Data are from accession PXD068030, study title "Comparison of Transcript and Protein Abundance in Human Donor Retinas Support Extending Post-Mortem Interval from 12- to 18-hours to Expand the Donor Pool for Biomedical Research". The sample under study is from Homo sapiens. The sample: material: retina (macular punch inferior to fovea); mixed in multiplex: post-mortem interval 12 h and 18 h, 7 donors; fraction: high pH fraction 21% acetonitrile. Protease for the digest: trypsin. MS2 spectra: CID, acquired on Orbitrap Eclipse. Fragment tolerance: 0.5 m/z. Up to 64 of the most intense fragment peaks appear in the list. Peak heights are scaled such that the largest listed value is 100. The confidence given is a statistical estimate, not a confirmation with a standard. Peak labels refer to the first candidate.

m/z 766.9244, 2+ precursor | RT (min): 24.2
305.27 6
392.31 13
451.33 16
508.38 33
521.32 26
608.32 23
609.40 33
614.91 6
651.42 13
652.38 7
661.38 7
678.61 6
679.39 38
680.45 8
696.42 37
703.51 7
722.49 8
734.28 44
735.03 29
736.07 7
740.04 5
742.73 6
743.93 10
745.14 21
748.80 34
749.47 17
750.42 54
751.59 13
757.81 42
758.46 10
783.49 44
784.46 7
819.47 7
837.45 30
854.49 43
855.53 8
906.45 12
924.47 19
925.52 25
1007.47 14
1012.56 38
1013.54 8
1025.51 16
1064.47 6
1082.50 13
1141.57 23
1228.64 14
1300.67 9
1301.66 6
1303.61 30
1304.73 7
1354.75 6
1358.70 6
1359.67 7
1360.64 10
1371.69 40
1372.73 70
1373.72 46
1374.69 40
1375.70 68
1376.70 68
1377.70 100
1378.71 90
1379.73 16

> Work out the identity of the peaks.
b(1)	392.31
y(1)	451.33
y(2)	508.38
b(2)	521.32
b(3)	608.32
y(3)	609.40
a(4)	651.42
b(4)-H2O	661.38
b(4)	679.39
b(4) 13C	680.45
y(4)	696.42
a(5)	722.49
b(5)	750.42
b(5) 13C	751.59
precursor-H2O^2+	757.81
y(5)	783.49
y(5) 13C	784.46
b(6)-H2O	819.47
b(6)	837.45
y(6)	854.49
y(6) 13C	855.53
b(7)-H2O	906.45
b(7)	924.47
y(7)	925.52
b(8)-H2O	1007.47
y(8)	1012.56
y(8) 13C	1013.54
b(8)	1025.51
b(9)-H2O	1064.47
b(9)	1082.50
y(9)	1141.57

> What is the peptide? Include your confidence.
(+304.21)-SESAASSTGK(+304.21)
Estimated probability: 0.99
Close rivals: none